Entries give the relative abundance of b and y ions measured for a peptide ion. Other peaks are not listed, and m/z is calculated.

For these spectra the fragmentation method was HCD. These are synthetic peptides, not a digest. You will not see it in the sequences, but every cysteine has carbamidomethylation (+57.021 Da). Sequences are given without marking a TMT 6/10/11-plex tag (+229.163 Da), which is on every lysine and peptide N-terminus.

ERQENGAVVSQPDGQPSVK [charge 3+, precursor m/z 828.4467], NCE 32
'330.218': 5 <y4++>;
'359.213': 3 <b1+>;
'376.276': 41 <y1+>;
'386.711': 3 <b4++>;
'443.733': 3 <b5++>;
'472.243': 13 <b6++>;
'475.344': 16 <y2+>;
'507.762': 49 <b7++>;
'515.314': 3 <b2+>;
'528.798': 2 <y8++>;
'557.296': 45 <b8++>;
'562.376': 21 <y3+>;
'592.827': 5 <y9++>;
'606.830': 21 <b9++>;
'636.343': 3 <y10++>;
'650.346': 12 <b10++>;
'659.429': 100 <y4+>;
'714.376': 9 <b11++>;
'772.415': 5 <b4+>;
'787.488': 2 <y5+>;
'820.416': 4 <b13++>;
'844.509': 15 <y6+>;
'848.926': 2 <b14++>;
'886.458': 3 <b5+>;
'912.956': 2 <b15++>;
'943.479': 4 <b6+>;
'959.536': 5 <y7+>;
'1014.517': 19 <b7+>;
'1056.589': 19 <y8+>;
'1113.585': 17 <b8+>;
'1184.647': 13 <y9+>;
'1212.653': 6 <b9+>;
'1271.679': 9 <y10+>;
'1299.685': 8 <b10+>;
'1427.744': 8 <b11+>;
'1639.824': 3 <b13+>;
'1696.845': 1 <b14+>

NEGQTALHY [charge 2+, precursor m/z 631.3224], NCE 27
'319.140': 61 <y2+>;
'344.213': 2 <b1+>;
'432.224': 7 <y3+>;
'473.256': 4 <b2+>;
'503.261': 2 <y4+>;
'530.277': 2 <b3+>;
'540.785': 56 <b8++>;
'604.309': 2 <y5+>;
'658.336': 8 <b4+>;
'759.383': 12 <b5+>;
'789.389': 2 <y7+>;
'830.421': 55 <b6+>;
'943.505': 100 <b7+>

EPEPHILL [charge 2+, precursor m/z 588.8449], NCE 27
'245.186': 2 <y2+>;
'359.213': 3 <b1+>;
'410.214': 100 <b5++>;
'466.756': 57 <b6++>;
'523.298': 27 <b7++>;
'585.308': 18 <b3+>;
'592.382': 6 <y5+>;
'682.361': 4 <b4+>;
'819.420': 5 <b5+>

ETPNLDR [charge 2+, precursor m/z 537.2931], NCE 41
'175.119': 100 <y1+>;
'290.146': 3 <y2+>;
'359.213': 33 <b1+>;
'460.260': 47 <b2+>;
'614.326': 16 <y5+>;
'671.356': 46 <b4+>;
'715.373': 22 <y6+>;
'784.440': 3 <b5+>;
'899.467': 20 <b6+>

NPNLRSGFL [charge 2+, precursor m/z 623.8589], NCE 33
'132.102': 4 <y1+>;
'279.170': 10 <y2+>;
'344.213': 100 <b1+>;
'412.751': 29 <b5++>;
'441.266': 4 <b2+>;
'456.267': 6 <b6++>;
'484.777': 4 <b7++>;
'555.309': 19 <b3+>;
'558.312': 17 <b8++>;
'579.325': 4 <y5+>;
'668.393': 12 <b4+>;
'692.409': 4 <y6+>;
'806.452': 2 <y7+>;
'903.505': 67 <y8+>

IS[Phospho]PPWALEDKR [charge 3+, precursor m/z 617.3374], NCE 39
'175.119': 33 <y1+>;
'266.692': 100 <y2++>;
'324.206': 13 <y3++>;
'343.254': 32 <b1+>;
'480.787': 5 <y6++>;
'510.253': 6 <b2+>;
'532.377': 24 <y2+>;
'573.827': 3 <y7++>;
'622.353': 28 <y8++>;
'647.404': 4 <y3+>;
'670.880': 58 <y9++>;
'889.530': 4 <y5+>;
'960.568': 6 <y6+>;
'1146.647': 6 <y7+>;
'1243.700': 7 <y8+>

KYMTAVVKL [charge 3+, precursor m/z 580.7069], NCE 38
'132.102': 3 <y1+>;
'294.218': 24 <b1++>;
'375.749': 41 <b2++>;
'441.270': 61 <b3++>;
'489.360': 52 <y2+>;
'491.793': 59 <b4++>;
'527.312': 99 <b5++>;
'576.846': 100 <b6++>;
'577.346': 40 <y8++>;
'587.428': 14 <b1+>;
'588.428': 58 <y3+>;
'626.380': 35 <b7++>;
'687.497': 28 <y4+>;
'750.491': 4 <b2+>;
'758.534': 32 <y5+>;
'859.581': 29 <y6+>;
'881.532': 7 <b3+>;
'982.580': 7 <b4+>;
'990.622': 11 <y7+>;
'1053.617': 13 <b5+>;
'1152.685': 17 <b6+>;
'1153.685': 19 <y8+>;
'1251.754': 9 <b7+>

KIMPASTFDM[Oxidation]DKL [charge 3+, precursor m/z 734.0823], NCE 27
'132.102': 2 <y1+>;
'294.218': 7 <b1++>;
'350.760': 20 <b2++>;
'416.280': 100 <b3++>;
'433.728': 4 <y5++>;
'464.806': 5 <b4++>;
'489.360': 45 <y2+>;
'500.325': 35 <b5++>;
'507.262': 9 <y6++>;
'543.841': 26 <b6++>;
'557.786': 6 <y7++>;
'587.428': 8 <b1+>;
'594.365': 40 <b7++>;
'604.387': 12 <y3+>;
'667.899': 33 <b8++>;
'685.347': 12 <y10++>;
'700.512': 5 <b2+>;
'725.412': 86 <b9++>;
'751.422': 16 <y4+>;
'798.930': 6 <b10++>;
'831.553': 16 <b3+>;
'856.444': 25 <b11++>;
'866.449': 16 <y5+>;
'999.643': 3 <b5+>;
'1013.518': 12 <y6+>;
'1086.675': 4 <b6+>;
'1369.687': 13 <y10+>

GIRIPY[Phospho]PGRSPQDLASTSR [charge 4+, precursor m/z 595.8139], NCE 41
'175.119': 23 <y1+>;
'262.151': 4 <y2+>;
'278.692': 100 <b3++>;
'287.192': 4 <b1+>;
'335.234': 15 <b4++>;
'363.199': 4 <y3+>;
'383.760': 2 <b5++>;
'400.276': 11 <b2+>;
'440.578': 8 <b9+++>;
'450.231': 14 <y4+>;
'457.904': 3 <y13+++>;
'487.749': 2 <y9++>;
'505.275': 11 <b6++>;
'521.268': 25 <y5+>;
'544.626': 5 <b12+++>;
'553.802': 1 <b7++>;
'556.377': 5 <b3+>;
'571.265': 3 <y15+++>;
'582.312': 8 <b8++>;
'582.968': 39 <b13+++>;
'609.315': 2 <y11++>;
'620.663': 6 <b14+++>;
'634.352': 37 <y6+>;
'644.342': 8 <b15+++>;
'660.363': 3 <b9++>;
'669.461': 3 <b4+>;
'673.352': 2 <b16+++>;
'686.352': 45 <y13++>;
'736.045': 2 <b18+++>;
'749.379': 13 <y7+>;
'856.394': 18 <y15++>;
'873.948': 2 <b13++>;
'877.437': 4 <y8+>;
'974.490': 10 <y9+>;
'1061.522': 6 <y10+>

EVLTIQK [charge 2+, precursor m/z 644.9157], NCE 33
'359.213': 100 <b1+>;
'376.276': 57 <y1+>;
'458.281': 86 <b2+>;
'504.334': 81 <y2+>;
'571.365': 78 <b3+>;
'617.418': 45 <y3+>;
'672.413': 71 <b4+>;
'718.466': 79 <y4+>;
'785.497': 39 <b5+>;
'831.550': 67 <y5+>;
'913.556': 29 <b6+>;
'930.619': 51 <y6+>

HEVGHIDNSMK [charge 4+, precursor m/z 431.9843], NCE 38
'184.118': 4 <b1++>;
'248.639': 3 <b2++>;
'263.812': 1 <b5+++>;
'326.684': 2 <b4++>;
'339.849': 5 <b7+++>;
'367.229': 16 <b1+>;
'376.276': 100 <y1+>;
'377.863': 1 <b8+++>;
'395.214': 40 <b5++>;
'451.756': 4 <b6++>;
'496.272': 18 <b2+>;
'507.316': 18 <y2+>;
'509.269': 18 <b7++>;
'566.291': 7 <b8++>;
'594.348': 4 <y3+>;
'595.340': 15 <b3+>;
'609.807': 2 <b9++>;
'652.362': 27 <b4+>;
'708.391': 1 <y4+>;
'789.421': 8 <b5+>

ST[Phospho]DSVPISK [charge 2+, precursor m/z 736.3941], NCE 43
'317.202': 25 <b1+>;
'376.276': 39 <y1+>;
'463.308': 55 <y2+>;
'498.216': 3 <b2+>;
'576.392': 8 <y3+>;
'613.243': 9 <b3+>;
'673.445': 100 <y4+>;
'700.275': 4 <b4+>;
'772.513': 7 <y5+>;
'859.545': 11 <y6+>;
'974.572': 3 <y7+>